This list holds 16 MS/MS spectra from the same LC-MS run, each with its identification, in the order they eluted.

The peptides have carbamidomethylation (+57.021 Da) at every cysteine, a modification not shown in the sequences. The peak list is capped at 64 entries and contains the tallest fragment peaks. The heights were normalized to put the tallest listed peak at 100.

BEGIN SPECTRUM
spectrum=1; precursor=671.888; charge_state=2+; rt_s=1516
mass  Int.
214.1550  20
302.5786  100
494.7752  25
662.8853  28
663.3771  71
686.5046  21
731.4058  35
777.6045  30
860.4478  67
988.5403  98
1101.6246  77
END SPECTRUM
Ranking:
* QIIKEKEEAVR [90%]
Mods: none
Explained peaks:
mz,ion
214.16,a2
494.78,y8^2
662.89,precursor-H2O^2
663.38,precursor-NH3^2
731.41,y6
860.45,y7
988.54,y8
1101.62,y9

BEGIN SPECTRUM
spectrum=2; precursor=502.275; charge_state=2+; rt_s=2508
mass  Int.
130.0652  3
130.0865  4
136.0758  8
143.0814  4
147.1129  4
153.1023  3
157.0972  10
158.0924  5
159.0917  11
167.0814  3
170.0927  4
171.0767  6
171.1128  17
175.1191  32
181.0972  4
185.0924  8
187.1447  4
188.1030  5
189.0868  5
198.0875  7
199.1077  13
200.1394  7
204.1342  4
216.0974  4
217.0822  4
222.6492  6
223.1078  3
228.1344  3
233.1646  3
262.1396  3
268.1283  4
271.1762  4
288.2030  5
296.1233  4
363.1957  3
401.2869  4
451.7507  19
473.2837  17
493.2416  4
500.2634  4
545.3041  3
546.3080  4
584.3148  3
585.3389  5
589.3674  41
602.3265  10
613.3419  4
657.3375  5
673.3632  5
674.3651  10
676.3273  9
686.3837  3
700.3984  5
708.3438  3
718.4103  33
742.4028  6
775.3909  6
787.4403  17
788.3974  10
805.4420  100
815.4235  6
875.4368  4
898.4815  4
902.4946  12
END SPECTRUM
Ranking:
* TPSESTLIR [99%]
Mods: none
Explained peaks:
mz,ion
157.10,int PS-CO
158.09,y1-NH3
167.08,int PS-H2O
171.08,int ST-H2O
171.11,a2
175.12,y1
181.10,b2-H2O
185.09,int PS
189.09,int ST
199.11,b2
217.08,int SE
268.13,b3-H2O
271.18,y2-NH3
288.20,y2
401.29,y3
451.75,y8^2
589.37,y5
700.40,y6-H2O
718.41,y6
805.44,y7
902.49,y8

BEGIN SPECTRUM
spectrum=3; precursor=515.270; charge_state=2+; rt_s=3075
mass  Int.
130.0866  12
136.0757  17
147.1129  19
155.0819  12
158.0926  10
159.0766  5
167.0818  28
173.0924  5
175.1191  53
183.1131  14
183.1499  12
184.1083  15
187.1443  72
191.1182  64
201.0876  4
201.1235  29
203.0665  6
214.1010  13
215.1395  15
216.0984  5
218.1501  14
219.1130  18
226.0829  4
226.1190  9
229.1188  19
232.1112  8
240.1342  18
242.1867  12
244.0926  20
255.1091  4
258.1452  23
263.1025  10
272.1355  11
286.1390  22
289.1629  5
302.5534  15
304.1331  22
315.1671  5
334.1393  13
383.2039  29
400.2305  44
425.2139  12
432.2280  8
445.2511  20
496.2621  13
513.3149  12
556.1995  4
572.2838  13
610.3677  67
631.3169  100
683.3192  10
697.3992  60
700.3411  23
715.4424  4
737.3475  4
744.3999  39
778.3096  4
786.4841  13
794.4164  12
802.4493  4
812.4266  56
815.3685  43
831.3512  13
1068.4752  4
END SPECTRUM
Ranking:
* GDLLDAGVNR [98%]
Mods: none
Explained peaks:
mz,ion
158.09,y1-NH3
175.12,y1
244.09,int DAG
258.15,a3
272.14,y2-NH3
286.14,b3
289.16,y2
445.25,y4
631.32,y6
744.40,y7
Probably co-isolated: TLDQFYSR (2+, m/z 515.25): b2 215.14, y3 425.21, y4 572.28, y5 700.34, y6 815.37

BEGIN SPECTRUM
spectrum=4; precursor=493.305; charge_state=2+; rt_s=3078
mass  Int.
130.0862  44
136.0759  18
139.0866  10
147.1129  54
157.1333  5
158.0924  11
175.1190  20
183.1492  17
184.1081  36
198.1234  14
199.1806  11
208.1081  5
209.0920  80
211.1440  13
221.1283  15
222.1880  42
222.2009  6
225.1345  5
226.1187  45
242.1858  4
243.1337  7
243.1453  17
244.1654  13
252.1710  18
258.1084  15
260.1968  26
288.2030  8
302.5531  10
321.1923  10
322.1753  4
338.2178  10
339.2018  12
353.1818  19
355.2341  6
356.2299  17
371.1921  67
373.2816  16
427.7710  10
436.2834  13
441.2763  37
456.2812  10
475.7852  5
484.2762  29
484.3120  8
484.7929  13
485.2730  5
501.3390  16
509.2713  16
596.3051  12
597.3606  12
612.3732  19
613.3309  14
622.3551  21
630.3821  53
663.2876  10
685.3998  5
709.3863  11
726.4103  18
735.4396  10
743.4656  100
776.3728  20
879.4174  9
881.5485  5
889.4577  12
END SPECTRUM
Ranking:
* NKLEQLLK [99%]
Mods: none
Explained peaks:
mz,ion
130.09,y1-NH3
147.11,y1
225.13,b2-H2O
226.12,b2-NH3
242.19,y2-H2O
243.13,int LE
243.15,b2
258.11,int EQ
260.20,y2
338.22,b3-H2O
339.20,b3-NH3
353.18,int LEQ-H2O
355.23,int QLL
356.23,b3
371.19,int LEQ
373.28,y3
427.77,y7-NH3^2
436.28,y7^2
484.28,int LEQL
484.31,y4-NH3
484.79,precursor-NH3^2
485.27,b4
501.34,y4
596.31,b5-NH3
612.37,y5-H2O
613.33,b5
630.38,y5
709.39,b6-NH3
726.41,b6
743.47,y6

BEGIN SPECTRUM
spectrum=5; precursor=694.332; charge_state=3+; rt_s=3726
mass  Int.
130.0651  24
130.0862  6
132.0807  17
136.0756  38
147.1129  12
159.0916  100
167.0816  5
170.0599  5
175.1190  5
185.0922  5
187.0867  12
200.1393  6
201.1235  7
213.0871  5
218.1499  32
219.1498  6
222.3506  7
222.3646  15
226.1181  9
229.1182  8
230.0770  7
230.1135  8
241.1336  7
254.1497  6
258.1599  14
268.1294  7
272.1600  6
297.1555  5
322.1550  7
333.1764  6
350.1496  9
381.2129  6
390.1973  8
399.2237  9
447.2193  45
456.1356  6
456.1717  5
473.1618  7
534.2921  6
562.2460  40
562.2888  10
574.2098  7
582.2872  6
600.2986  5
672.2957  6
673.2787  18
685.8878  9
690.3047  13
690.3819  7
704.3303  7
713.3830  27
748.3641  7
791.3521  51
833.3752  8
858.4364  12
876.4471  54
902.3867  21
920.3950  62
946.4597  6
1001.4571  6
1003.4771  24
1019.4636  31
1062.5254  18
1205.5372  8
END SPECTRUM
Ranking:
* ADKPSTLYWVETQDGGDAK [99%]
Mods: none
Explained peaks:
mz,ion
130.09,y1-NH3
136.08,imm. Y
147.11,y1
159.09,imm. W
167.08,int PS-H2O
185.09,int PS
187.09,y4-NH3^2
200.14,y2-H2O
201.12,y2-NH3
218.15,y2
229.12,int VE
230.08,int DGG
230.11,int TQ
297.16,b3-H2O
322.16,int YW-CO
333.18,y3
350.15,int YW
390.20,y4
399.22,int PSTL
447.22,y5
562.25,y6
562.29,int PSTLY
582.29,b6-H2O
600.30,b6
672.30,y7-H2O
673.28,y7-NH3
690.30,y7
713.38,b7
748.36,int PSTLYW
791.35,y8
858.44,b8-H2O
876.45,b8
902.39,y9-H2O
920.40,y9
1001.46,y10-H2O
1019.46,y10
1062.53,b9
1205.54,y11

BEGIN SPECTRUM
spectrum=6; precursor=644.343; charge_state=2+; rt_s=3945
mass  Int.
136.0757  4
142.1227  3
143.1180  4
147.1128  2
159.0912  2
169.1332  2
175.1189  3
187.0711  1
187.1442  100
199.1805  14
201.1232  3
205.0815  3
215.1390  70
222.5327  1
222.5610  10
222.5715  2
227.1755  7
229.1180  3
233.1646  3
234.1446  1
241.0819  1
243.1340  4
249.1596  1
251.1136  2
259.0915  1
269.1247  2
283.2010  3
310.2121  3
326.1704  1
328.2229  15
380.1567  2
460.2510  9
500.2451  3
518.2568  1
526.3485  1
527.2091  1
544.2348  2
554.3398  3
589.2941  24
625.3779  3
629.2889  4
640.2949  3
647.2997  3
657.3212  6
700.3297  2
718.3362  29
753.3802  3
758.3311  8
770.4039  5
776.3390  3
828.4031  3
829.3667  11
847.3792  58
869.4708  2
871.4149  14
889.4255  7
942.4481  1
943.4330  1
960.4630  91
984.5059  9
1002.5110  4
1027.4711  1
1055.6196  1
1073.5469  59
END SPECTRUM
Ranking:
* TLILEEERVDA [99%]
Mods: none
Explained peaks:
mz,ion
187.07,y2-H2O
187.14,a2
199.18,int LI-CO
205.08,y2
215.14,b2
227.18,int LI
241.08,int EE-H2O
243.13,int LE
259.09,int EE
310.21,b3-H2O
328.22,b3
460.25,y4
500.25,int ERVD
544.23,int EEER
589.29,y5
700.33,y6-H2O
718.34,y6
829.37,y7-H2O
847.38,y7
942.45,y8-H2O
943.43,y8-NH3
960.46,y8
1073.55,y9

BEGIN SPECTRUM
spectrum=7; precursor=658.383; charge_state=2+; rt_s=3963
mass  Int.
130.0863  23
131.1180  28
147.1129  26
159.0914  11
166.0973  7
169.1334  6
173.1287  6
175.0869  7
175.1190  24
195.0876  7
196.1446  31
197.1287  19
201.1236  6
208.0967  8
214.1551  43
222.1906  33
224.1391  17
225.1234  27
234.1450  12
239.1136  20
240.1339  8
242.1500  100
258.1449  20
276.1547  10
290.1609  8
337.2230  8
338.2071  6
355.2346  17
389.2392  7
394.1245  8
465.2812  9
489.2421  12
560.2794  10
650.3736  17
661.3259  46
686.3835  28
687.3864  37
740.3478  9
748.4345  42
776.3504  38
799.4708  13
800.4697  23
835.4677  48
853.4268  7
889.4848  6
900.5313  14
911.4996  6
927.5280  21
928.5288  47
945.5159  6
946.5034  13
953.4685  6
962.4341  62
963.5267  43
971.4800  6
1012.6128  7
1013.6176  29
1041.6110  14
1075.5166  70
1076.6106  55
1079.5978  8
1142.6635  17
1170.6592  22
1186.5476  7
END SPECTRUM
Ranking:
* RLSLSELQLEK [90%]
Mods: none
Explained peaks:
mz,ion
130.09,y1-NH3
147.11,y1
258.14,y2-H2O
276.15,y2
389.24,y3
686.38,b6
799.47,b7
927.53,b8

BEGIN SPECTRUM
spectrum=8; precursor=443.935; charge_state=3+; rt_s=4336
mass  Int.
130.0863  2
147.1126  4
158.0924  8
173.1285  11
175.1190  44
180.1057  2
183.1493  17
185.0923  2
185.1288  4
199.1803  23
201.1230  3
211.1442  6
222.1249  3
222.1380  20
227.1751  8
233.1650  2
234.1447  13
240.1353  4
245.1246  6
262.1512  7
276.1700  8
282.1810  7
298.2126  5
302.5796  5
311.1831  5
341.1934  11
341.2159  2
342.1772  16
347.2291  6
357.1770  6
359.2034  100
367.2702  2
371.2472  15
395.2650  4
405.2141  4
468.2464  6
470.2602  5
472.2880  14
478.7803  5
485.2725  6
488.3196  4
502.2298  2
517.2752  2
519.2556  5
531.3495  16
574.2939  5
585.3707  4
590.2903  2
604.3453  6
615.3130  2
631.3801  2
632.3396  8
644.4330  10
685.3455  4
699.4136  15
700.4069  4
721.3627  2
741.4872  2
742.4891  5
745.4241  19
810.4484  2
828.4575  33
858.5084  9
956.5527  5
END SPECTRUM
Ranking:
* LLFKENLIPSR [99%]
Mods: none
Explained peaks:
mz,ion
158.09,y1-NH3
175.12,y1
180.11,y3^2
183.15,int IP-CO
185.09,int PS
199.18,a2
211.14,int IP
227.18,b2
245.12,y2-NH3
262.15,y2
276.17,int FK
341.19,y3-H2O
341.22,int NLI
342.18,y3-NH3
357.18,int ENL
359.20,y3
405.21,int FKE
470.26,int ENLI
472.29,y4
478.78,y8^2
485.27,int KENL
519.26,int FKEN
585.37,y5
631.38,b5
699.41,y6
745.42,b6
810.45,y7-H2O
828.46,y7
858.51,b7
956.55,y8

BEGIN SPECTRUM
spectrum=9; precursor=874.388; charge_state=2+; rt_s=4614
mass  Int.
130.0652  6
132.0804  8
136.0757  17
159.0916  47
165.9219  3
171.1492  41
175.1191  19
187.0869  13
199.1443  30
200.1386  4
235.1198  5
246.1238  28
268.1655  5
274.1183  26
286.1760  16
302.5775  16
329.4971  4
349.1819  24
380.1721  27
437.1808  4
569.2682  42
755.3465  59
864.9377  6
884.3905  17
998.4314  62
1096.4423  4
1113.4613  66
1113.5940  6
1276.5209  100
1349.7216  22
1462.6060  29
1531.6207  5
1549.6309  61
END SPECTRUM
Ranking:
* VVSWYDNEWGYSSR [99%]
Mods: none
Explained peaks:
mz,ion
136.08,imm. Y
159.09,imm. W
171.15,a2
175.12,y1
199.14,b2
246.12,int SW-CO
268.17,b3-H2O
274.12,int SW
286.18,b3
349.18,y3
437.18,int SWY
569.27,y5
755.35,y6
884.39,y7
998.43,y8
1096.44,y9-NH3
1113.46,y9
1276.52,y10
1462.61,y11
1531.62,y12-H2O
1549.63,y12

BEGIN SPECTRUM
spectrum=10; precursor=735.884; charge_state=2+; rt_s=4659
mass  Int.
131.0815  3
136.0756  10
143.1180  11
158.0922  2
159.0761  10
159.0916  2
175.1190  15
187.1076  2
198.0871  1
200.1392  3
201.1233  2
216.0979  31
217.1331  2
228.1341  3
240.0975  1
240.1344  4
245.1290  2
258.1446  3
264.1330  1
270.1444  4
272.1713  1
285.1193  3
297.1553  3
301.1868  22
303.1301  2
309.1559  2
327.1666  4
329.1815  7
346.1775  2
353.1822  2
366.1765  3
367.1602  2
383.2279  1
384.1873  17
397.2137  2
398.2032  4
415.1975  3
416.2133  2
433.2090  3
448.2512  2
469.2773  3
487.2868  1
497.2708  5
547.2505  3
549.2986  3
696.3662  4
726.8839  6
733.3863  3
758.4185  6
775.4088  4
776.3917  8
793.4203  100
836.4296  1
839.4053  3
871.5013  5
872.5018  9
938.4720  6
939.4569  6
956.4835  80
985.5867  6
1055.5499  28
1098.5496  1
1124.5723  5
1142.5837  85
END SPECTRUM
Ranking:
* TGGISVYPFTSSVR [99%]
Mods: none
Explained peaks:
mz,ion
131.08,a2
136.08,imm. Y
158.09,y1-NH3
159.08,b2
175.12,y1
187.11,int SV
198.09,b3-H2O
201.12,int IS
216.10,b3
217.13,int PF-CO
228.13,int GGI
240.13,int GIS-H2O
245.13,int PF
258.14,int GIS
301.19,a4
329.18,b4
346.18,int PFT
397.21,y7^2
398.20,b5-H2O
416.21,b5
433.21,int PFTS
448.25,y4
497.27,b6-H2O
549.30,y5
696.37,y6
726.88,precursor-H2O^2
776.39,y7-NH3
793.42,y7
938.47,y8-H2O
939.46,y8-NH3
956.48,y8
1055.55,y9
1124.57,y10-H2O
1142.58,y10

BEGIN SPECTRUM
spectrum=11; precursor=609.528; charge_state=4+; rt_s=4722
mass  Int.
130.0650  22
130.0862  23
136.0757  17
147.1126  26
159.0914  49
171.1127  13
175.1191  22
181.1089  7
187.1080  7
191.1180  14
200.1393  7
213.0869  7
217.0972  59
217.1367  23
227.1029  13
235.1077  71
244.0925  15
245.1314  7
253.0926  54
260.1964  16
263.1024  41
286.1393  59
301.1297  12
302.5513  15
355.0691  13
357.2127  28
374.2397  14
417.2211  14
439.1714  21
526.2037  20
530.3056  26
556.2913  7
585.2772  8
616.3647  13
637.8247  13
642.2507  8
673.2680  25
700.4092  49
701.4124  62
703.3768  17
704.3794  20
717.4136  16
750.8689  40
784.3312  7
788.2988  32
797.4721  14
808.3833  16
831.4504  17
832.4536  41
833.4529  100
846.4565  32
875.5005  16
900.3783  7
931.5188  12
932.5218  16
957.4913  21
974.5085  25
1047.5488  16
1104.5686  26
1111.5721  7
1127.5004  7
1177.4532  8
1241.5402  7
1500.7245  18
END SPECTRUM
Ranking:
* FDFSWHDPEYHQETLENLK [99%]
Mods: none
Explained peaks:
mz,ion
130.09,y1-NH3
136.08,imm. Y
147.11,y1
159.09,imm. W
235.11,a2
260.20,y2
263.10,b2
357.21,y3-NH3
374.24,y3
439.17,int WHD
526.20,int SWHD
556.29,y9^2
616.36,y5
637.82,y10^2
717.41,y6
750.87,y12^2
808.38,y13^2
846.46,y7
957.49,y8-NH3
974.51,y8
1111.57,y9
1500.72,y12

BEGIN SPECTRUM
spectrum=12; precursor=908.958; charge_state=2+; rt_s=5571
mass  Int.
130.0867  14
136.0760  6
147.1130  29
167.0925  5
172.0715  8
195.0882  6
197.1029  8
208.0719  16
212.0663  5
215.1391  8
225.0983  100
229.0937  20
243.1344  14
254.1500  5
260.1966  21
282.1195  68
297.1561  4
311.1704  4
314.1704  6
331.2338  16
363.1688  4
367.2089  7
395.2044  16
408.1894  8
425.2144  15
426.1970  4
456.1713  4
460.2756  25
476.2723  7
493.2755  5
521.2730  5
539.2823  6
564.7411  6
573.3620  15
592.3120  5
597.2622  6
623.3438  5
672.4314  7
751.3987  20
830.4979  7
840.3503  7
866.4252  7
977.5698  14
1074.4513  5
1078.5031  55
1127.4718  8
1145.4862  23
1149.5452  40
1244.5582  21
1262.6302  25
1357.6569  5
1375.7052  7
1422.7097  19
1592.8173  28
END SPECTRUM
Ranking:
* SHGLSDQDFSAVIEALK [99%]
Mods: none
Explained peaks:
mz,ion
130.09,y1-NH3
147.11,y1
167.09,int HG-CO
195.09,int HG
197.10,a2
215.14,int IE-CO
225.10,b2
243.13,int IE
260.20,y2
282.12,b3
314.17,int IEA
331.23,y3
367.21,a4
395.20,b4
460.28,y4
573.36,y5
597.26,b6
672.43,y6
830.50,y8
840.35,b8
977.57,y9
1074.45,b10
1127.47,b11-H2O
1145.49,b11
1244.56,b12
1422.71,y13
1592.82,y15

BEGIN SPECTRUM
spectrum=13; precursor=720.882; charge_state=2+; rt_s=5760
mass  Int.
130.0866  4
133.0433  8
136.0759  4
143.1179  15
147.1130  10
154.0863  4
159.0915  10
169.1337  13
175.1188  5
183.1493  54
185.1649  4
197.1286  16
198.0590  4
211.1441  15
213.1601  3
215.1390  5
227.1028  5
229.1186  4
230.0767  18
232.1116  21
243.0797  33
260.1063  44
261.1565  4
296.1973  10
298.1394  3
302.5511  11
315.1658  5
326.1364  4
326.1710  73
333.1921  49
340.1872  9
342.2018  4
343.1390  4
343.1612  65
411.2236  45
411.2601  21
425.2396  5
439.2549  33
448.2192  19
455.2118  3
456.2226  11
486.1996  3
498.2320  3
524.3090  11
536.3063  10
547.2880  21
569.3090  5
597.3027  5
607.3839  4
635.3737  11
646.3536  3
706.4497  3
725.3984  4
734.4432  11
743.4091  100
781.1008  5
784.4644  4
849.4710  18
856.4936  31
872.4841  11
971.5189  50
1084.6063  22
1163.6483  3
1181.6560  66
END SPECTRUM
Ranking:
* VCPIDLPVVDWK [99%]
Mods: only the fixed ones
Explained peaks:
mz,ion
130.09,y1-NH3
133.04,imm. C(cam)
147.11,y1
159.09,imm. W
169.13,int PV-CO
183.15,int PI-CO
197.13,int PV
211.14,int PI
229.12,int ID
232.11,a2
260.11,b2
296.20,int PVV
326.17,int PID
333.19,y2
342.20,int IDL
411.22,int PVVD
425.24,int DLPV
439.25,int PIDL
448.22,y3
486.20,int CPID
536.31,int PIDLP
547.29,y4
597.30,int PVVDW
635.37,int PIDLPV
646.35,y5
725.40,y6-H2O
743.41,y6
856.49,y7
971.52,y8
1084.61,y9
1163.65,y10-H2O
1181.66,y10

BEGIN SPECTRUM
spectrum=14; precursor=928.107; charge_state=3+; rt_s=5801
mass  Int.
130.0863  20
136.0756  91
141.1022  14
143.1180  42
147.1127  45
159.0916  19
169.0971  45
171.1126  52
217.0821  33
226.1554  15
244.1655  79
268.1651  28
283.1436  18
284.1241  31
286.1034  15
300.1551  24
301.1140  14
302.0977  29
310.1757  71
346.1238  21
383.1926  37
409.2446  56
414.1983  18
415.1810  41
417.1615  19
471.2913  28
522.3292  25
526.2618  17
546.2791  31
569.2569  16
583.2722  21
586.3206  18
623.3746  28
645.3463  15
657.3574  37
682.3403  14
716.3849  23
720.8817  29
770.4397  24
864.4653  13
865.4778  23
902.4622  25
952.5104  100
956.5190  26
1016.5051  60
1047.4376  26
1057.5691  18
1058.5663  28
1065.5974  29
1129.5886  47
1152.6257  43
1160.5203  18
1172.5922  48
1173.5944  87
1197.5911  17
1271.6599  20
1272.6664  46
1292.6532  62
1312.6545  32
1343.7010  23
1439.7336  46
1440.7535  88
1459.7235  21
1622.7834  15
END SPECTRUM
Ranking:
* AVSSESWGNELYFCSLSNQTIVYK [99%]
Mods: only the fixed ones
Explained peaks:
mz,ion
130.09,y1-NH3
136.08,imm. Y
143.12,a2
147.11,y1
159.09,imm. W
171.11,b2
301.11,int GNE
310.18,y2
409.24,y3
414.20,int GNEL
522.33,y4
623.37,y5
865.48,y7
952.51,y8
1047.44,b10
1065.60,y9
1152.63,y10
1160.52,b11
1312.65,y11
1459.72,y12
1622.78,y13

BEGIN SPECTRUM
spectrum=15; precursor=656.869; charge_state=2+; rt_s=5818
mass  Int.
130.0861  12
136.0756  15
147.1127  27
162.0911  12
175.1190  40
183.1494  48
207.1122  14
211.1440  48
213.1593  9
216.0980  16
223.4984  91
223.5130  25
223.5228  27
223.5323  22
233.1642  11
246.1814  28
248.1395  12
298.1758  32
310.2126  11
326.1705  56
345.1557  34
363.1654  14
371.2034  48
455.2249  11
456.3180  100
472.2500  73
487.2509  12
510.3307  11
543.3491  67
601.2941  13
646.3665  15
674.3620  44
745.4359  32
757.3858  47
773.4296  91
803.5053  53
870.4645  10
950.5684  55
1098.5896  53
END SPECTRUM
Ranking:
* FSQFFISPLVK [99%]
Mods: none
Explained peaks:
mz,ion
130.09,y1-NH3
147.11,y1
207.11,a2
246.18,y2
298.18,int ISP
310.21,int PLV
345.16,b3-H2O
363.17,b3
456.32,y4
543.35,y5
803.51,y7
950.57,y8

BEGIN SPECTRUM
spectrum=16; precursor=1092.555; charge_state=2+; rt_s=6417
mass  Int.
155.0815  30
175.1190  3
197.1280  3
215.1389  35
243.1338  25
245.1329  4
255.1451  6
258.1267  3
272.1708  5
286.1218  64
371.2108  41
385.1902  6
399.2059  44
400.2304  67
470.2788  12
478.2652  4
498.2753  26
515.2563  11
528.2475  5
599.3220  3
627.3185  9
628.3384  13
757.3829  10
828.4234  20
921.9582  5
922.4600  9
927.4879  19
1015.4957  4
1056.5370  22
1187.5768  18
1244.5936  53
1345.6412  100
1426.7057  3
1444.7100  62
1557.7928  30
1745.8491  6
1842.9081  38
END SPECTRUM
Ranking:
* EIVPGMIVTGMEVAEIDGAPR [99%]
Mods: none
Explained peaks:
mz,ion
155.08,int PG
175.12,y1
197.13,int VP
215.14,a2
243.13,b2
245.13,int MI
255.15,y2-NH3
272.17,y2
286.12,int PGM
385.19,int VPGM
399.21,int PGMI
400.23,y4
478.27,b5-H2O
498.28,int PGMIV
515.26,y5
599.32,a6
627.32,b6
628.34,y6
757.38,y7
828.42,y8
921.96,y18^2
922.46,y18^2 iso1
927.49,y9
1056.54,y10
1187.58,y11
1244.59,y12
1345.64,y13
1426.71,y14-H2O
1444.71,y14
1557.79,y15
1745.85,y17
1842.91,y18

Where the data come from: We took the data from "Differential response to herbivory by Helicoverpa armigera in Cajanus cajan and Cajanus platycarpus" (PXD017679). Source organism: Cajanus cajan. Protease used: trypsin. Run on Q Exactive HF.